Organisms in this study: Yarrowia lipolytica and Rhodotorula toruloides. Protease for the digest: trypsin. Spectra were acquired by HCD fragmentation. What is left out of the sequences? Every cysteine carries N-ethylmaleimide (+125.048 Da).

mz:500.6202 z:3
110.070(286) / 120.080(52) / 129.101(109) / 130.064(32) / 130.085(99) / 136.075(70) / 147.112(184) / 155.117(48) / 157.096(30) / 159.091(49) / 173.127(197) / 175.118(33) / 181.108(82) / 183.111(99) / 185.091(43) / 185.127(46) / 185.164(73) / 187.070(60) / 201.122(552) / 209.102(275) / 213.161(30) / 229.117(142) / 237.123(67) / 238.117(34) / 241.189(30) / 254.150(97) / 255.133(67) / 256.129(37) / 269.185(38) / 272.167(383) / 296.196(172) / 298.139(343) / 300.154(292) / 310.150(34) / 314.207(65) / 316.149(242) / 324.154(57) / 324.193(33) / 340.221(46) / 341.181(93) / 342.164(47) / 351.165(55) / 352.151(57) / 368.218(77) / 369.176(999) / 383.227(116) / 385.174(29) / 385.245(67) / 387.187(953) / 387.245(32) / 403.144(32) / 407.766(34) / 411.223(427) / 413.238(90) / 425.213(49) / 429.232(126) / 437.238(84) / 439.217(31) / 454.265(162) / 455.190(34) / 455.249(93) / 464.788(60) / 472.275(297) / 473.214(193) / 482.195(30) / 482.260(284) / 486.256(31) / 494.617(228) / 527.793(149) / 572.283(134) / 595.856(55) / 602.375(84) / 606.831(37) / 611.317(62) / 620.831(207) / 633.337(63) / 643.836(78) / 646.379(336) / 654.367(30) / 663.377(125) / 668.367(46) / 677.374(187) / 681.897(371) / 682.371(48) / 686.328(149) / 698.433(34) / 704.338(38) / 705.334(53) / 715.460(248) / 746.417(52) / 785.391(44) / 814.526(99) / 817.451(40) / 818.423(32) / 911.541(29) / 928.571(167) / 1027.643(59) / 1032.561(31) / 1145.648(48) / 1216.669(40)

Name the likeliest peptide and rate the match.
HATYVNVLRWLK
How sure: confident

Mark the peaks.
immonium H (110.070) | y1-18 (129.101) | y1-17 (130.085) | immonium Y (136.075) | y1 (147.112) | immonium W (159.091) | a2 (181.108) | b2 (209.102) | b3 (310.150) | y6^2 (407.766) | y7^2 (464.788) | b4 (473.214) | prec-18^3 (494.617) | b9^2 (527.793) | b5 (572.283) | y9^2 (595.856) | y4 (602.375) | b10^2 (620.831) | y10^2 (646.379) | b11-18^2 (668.367) | b11^2 (677.374) | y11^2 (681.897) | b6 (686.328) | y5-17 (698.433) | y5 (715.460) | b7 (785.391) | y6 (814.526) | y7-17 (911.541) | y7 (928.571) | y8 (1027.643)